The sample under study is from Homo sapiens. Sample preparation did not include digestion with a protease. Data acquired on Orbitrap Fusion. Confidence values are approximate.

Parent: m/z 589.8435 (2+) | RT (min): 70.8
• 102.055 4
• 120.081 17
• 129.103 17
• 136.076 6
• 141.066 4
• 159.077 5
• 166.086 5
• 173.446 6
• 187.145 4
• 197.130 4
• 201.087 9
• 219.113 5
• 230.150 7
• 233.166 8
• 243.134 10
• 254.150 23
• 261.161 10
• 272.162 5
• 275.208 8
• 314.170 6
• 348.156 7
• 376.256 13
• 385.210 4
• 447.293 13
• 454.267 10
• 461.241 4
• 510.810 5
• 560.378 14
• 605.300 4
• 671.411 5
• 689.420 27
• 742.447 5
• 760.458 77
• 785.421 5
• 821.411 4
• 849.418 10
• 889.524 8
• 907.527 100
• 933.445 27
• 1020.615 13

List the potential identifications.
GTIFAELATKK
How sure: high, 99%

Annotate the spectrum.
102.055: imm. E
120.081: imm. F
129.103: y1-H2O
141.066: b2-H2O
159.077: b2
201.087: internal AE
219.113: internal FA
230.150: internal TK
233.166: internal IF-CO
243.134: internal EL
254.150: b3-H2O
261.161: internal IF
272.162: b3
275.208: y2
314.170: internal AEL
348.156: internal FAE
376.256: y3
385.210: internal AELA
447.293: y4
454.267: y8 2+
461.241: internal IFAE
510.810: y9 2+
560.378: y5
671.411: y6-H2O
689.420: y6
742.447: y7-H2O
760.458: y7
785.421: b8-H2O
889.524: y8-H2O
907.527: y8
1020.615: y9